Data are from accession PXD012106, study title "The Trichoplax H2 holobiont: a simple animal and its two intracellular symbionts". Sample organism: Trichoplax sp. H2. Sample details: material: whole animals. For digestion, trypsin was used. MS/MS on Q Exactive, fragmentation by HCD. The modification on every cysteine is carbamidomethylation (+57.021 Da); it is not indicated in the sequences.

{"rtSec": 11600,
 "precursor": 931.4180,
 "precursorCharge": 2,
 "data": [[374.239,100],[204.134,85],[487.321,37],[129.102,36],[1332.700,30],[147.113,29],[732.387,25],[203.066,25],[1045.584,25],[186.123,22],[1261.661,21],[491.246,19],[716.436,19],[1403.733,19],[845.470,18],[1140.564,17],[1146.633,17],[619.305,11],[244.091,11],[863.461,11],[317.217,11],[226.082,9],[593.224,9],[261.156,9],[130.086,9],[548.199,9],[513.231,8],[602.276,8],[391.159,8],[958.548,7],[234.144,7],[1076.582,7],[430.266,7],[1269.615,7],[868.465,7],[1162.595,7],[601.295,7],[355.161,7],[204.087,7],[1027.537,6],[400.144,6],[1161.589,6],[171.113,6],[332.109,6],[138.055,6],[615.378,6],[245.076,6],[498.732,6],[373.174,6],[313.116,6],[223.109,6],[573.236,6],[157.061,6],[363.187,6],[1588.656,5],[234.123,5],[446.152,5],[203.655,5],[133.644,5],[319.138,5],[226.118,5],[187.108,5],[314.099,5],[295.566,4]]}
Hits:
* SDENFENYM(+15.99)TQIGIGK 99%
Molecular formula: C79H120N20O30S
Monoisotopic mass: 1860.8200 Da
Explained intensity: 58%
Bonds covered: 13 of 15
Source protein: Uncharacterized protein (TRIADDRAFT_59086, B3S4H4)
Protein positions: 15-30
Measured neutral mass: 1860.821 Da
Residues whose order the peaks leave open: S1-D2, N7-Y8
Fragment assignments: 129.102 y1-H2O+; 130.086 y1-NH3+; 147.113 y1+; 171.113 internal-IG; 186.123 y2-H2O+; 187.108 y2-NH3+; 203.066 b2+; 204.134 y2+; 226.082 internal-EN-H2O; 244.091 internal-EN; 245.076 internal-DE; 314.099 b3-H2O+; 317.217 y3+; 332.109 b3+; 374.239 y4+; 391.159 internal-ENF; 446.152 b4+; 487.321 y5+; 593.224 b5+; 615.378 y6+; 716.436 y7+; 845.470 y8-H2O+; 863.461 y8+; 1140.564 y10+; 1269.615 y11+